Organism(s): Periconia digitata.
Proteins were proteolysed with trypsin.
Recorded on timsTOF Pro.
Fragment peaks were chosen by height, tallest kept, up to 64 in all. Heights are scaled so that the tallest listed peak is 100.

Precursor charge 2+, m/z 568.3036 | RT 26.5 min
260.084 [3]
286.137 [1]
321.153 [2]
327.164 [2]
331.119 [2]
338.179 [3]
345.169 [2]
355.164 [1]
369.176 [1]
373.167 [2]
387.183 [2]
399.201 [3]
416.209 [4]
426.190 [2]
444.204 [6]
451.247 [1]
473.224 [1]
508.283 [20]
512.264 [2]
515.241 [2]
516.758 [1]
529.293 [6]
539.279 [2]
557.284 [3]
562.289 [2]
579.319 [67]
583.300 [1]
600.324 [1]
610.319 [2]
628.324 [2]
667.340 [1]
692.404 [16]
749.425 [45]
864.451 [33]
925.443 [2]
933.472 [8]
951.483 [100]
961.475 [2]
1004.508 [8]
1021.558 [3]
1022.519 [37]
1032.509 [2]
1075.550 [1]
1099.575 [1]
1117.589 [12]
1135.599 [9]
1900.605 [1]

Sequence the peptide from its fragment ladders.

For precursor m/z 568.3036 and charge 2+: neutral mass 1134.593 Da.

y ions, from the C-terminus, starting at water plus a proton (19.018):
y2 338.179: +319.161 = a gap that fits R + Y (order open)
y4 508.283: +170.104 = a gap that fits A + V, or G + L/I (order open)
y5 579.319: +71.036 = A
y6 692.404: +113.085 = L/I
y7 749.425: +57.021 = G
y8 864.451: +115.026 = D
y9 951.483: +87.032 = S
y10 1022.519: +71.036 = A
Going from the last y ion to the whole peptide (MH+): 113.08 = L/I

Stepping through the b ions from the N-terminus, beginning from a proton (1.007):
b ion 387.183: +386.176 = residues not identified by this step
b ion 444.204: +57.021 = G
b ion 557.284: +113.080 = L/I
b ion 628.324: +71.040 = A

Reading, N- to C-terminus: LASDGLA{170.104}{319.161} (unresolved stretches are given as masses). Read L as L or I.

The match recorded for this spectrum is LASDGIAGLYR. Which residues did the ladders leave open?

GL weighs 170.106, for the gap of 170.104.
YR weighs 319.164, for the gap of 319.161.
Peptide mass: 1134.603 Da (calculated).

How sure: confident
Peak annotations: int(SDG) = 260.084, int(DGI) = 286.137, y2-NH3 = 321.153, int(ASDG) = 331.119, y2 = 338.179, b4-H2O = 369.176, int(SDGI) = 373.167, b4 = 387.183, a5 = 416.209, b5-H2O = 426.190, b5 = 444.204, y4 = 508.283, a6 = 529.293, b6-H2O = 539.279, b6 = 557.284, y5-NH3 = 562.289, y5 = 579.319, b7-H2O = 610.319, b7 = 628.324, b8-H2O = 667.340, y6 = 692.404, y7 = 749.425, y8 = 864.451, y9-H2O = 933.472, y9 = 951.483, y10-H2O = 1004.508, y10 = 1022.519, p = 1135.599